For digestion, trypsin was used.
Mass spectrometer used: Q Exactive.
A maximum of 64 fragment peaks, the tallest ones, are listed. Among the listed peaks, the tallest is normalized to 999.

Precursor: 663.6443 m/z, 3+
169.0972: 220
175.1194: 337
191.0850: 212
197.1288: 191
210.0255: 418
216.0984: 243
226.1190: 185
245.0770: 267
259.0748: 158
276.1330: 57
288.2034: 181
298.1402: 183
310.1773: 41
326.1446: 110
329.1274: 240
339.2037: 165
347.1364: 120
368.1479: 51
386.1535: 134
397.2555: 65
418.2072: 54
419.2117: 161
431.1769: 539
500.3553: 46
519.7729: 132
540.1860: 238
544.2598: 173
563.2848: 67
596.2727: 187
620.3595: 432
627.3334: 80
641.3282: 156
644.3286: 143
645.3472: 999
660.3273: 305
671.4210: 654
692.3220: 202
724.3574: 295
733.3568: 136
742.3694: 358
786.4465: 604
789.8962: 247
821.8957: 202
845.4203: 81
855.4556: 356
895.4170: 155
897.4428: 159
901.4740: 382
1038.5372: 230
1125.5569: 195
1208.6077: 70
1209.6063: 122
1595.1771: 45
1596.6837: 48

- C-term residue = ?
  Arginine (R)

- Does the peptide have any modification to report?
  Yes: oxidation on M7 and deamidation on N11.

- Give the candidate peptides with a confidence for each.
  * MSQLEQM(ox)SHDN(deam)GNLVLR (99%)

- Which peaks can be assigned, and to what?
  671.4210 (y6+), 786.4465 (y7+), 901.4740 (y8+), 175.1194 (y1+), 789.8962 (y14-CH4SO++), 329.1274 (b3-H2O+), 1038.5372 (y9+), 191.0850 (a2+), 692.3220 (y12-NH3++), 821.8957 (y14++), 1125.5569 (y10+), 288.2034 (y2+), 519.7729 (y9++), 347.1364 (b3+), 1208.6077 (y11-CH4SO+), 563.2848 (y10++), 500.3553 (y4+)